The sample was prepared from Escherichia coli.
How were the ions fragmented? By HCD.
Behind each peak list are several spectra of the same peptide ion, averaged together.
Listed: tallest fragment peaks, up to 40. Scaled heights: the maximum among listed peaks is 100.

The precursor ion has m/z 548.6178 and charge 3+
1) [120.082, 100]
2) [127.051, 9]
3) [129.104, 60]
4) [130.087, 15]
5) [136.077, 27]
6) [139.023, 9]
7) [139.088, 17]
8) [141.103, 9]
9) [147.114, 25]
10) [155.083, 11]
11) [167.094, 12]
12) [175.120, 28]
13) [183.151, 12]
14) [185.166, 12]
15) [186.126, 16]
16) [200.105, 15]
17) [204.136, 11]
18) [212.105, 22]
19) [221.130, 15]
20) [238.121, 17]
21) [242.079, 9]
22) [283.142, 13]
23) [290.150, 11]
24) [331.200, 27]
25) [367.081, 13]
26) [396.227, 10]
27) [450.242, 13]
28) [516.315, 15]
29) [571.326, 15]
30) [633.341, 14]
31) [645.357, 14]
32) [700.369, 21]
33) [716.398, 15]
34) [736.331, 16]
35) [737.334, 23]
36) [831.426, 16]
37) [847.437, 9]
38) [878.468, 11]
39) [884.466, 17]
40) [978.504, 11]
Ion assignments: 120.082 immonium F, 129.104 y1-H2O+, 130.087 y1-NH3+, 147.114 y1+, 212.105 b2+, 283.142 b3+, 331.200 y3+, 396.227 b4+, 516.315 y5+, 645.357 y6+, 716.398 y7+, 831.426 y8+, 978.504 y9+
Putative peptide: (+57.02)-GPAIAQAFDAEGKPSK, high
Modifications: carbamidomethylation on the N-terminus | Calculated monoisotopic mass: 1642.8315 Da